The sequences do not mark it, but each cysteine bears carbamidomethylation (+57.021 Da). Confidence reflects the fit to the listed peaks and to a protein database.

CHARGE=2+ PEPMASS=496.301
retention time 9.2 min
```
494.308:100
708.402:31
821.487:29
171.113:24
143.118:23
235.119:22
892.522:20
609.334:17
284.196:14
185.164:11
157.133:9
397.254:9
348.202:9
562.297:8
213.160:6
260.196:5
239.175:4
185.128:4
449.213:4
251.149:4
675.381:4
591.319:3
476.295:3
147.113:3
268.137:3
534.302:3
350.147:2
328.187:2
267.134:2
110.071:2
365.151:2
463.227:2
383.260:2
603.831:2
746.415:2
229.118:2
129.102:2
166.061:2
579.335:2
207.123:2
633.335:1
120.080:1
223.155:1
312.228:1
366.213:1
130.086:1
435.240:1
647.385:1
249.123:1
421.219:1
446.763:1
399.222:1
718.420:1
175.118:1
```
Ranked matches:
* VALVNGKYK | high
Molecular formula: C46H78N12O12
Explained intensity: 40%
Bond coverage: 5 of 8
Neutral mass: 990.587 Da
Residues the ladder does not order: N5-Y8
Fragment matches: y1+ +K = 147.113, y5+ = 609.334, y6+ +V = 708.402, y7+ +L = 821.487, y8+ +A = 892.522, y8++ = 446.763, b2+ +VA = 171.113, b3+ +L = 284.196, b4+ +V = 383.260, y1-H2O+ = 129.102, y1-NH3+ = 130.086, a2+ = 143.118, int NGKY = 463.227

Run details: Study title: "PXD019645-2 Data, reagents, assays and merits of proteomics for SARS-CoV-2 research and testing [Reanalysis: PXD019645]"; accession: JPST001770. Enzyme: trypsin. Mass spectrometer: Orbitrap Fusion Lumos.